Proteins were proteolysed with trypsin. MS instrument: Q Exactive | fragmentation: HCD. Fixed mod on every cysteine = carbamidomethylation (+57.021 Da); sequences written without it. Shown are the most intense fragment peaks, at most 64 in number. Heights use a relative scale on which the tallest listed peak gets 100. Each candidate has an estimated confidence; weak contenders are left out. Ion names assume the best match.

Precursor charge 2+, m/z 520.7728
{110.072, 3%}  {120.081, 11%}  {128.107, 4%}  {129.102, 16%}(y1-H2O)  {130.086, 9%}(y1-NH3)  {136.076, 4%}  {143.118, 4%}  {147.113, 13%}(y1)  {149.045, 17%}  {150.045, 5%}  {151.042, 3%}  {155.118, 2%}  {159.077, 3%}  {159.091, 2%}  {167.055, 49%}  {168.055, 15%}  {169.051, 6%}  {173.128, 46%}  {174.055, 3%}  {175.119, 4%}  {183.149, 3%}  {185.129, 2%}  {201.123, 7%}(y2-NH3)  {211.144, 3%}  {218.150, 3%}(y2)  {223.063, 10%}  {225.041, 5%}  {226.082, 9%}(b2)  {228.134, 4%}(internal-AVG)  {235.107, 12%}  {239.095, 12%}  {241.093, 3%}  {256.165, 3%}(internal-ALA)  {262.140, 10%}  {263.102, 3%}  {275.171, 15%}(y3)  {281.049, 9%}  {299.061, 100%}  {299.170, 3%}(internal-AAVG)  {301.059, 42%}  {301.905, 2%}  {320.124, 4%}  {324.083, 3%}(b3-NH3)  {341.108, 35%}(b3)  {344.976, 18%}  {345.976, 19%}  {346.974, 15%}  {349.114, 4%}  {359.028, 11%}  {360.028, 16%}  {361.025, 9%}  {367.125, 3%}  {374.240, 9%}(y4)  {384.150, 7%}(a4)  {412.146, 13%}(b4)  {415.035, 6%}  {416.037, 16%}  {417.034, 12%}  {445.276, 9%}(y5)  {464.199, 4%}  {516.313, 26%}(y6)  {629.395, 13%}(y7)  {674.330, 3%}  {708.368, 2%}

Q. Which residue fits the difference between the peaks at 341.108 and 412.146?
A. A residue mass of 71.037, that of alanine (A), matches the observed gap of 71.038.

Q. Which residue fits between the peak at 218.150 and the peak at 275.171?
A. The step is 57.021; glycine (G) has residue mass 57.021 and matches it.

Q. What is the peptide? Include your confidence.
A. (-17.03)-QNDALAAVGAK
Probability: 0.99